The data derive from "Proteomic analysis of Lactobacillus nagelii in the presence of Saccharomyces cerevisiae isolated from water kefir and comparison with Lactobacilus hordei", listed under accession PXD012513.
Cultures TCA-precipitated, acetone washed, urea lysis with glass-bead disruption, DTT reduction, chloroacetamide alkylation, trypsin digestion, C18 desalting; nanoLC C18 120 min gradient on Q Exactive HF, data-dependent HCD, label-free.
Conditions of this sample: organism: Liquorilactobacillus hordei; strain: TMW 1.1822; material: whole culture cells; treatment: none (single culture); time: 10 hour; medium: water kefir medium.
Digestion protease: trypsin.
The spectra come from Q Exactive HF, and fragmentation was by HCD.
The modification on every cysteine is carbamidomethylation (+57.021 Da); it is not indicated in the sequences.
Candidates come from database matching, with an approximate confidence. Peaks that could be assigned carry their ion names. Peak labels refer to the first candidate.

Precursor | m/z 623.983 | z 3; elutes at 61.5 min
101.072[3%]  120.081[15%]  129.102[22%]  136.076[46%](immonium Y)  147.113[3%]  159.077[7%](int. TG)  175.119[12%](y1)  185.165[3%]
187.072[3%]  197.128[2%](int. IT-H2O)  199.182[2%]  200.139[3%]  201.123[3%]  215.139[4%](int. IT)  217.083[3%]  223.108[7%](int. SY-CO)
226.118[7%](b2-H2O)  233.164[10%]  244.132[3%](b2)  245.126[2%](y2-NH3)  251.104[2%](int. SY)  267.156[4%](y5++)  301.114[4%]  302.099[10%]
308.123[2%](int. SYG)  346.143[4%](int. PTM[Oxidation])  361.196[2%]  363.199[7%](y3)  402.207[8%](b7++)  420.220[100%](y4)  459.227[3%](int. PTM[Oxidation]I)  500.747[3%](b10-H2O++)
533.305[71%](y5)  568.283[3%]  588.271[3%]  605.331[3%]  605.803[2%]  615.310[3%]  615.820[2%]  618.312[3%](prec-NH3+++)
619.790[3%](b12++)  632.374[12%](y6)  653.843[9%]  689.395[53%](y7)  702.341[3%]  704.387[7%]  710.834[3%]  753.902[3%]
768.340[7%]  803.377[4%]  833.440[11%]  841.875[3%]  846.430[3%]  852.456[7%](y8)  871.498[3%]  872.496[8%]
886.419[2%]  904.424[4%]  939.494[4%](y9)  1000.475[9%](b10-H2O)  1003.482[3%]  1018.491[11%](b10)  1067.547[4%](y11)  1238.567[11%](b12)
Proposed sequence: DKPTM[Oxidation]ITGASYGVLGTSR
Match confidence: 0.98
Formula: C79H132N22O28S | Matched intensity: 70% | Bond coverage: 10 of 17 | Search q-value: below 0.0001 | Protein: NADPH-dependent FMN reductase (BSQ49_01195, A0A3S6QLZ1) | Residues: 101-118 | Protein's organism: Liquorilactobacillus hordei | Residues the ladder does not order: D1-K2, P3-T7, G8-A9, T16-S17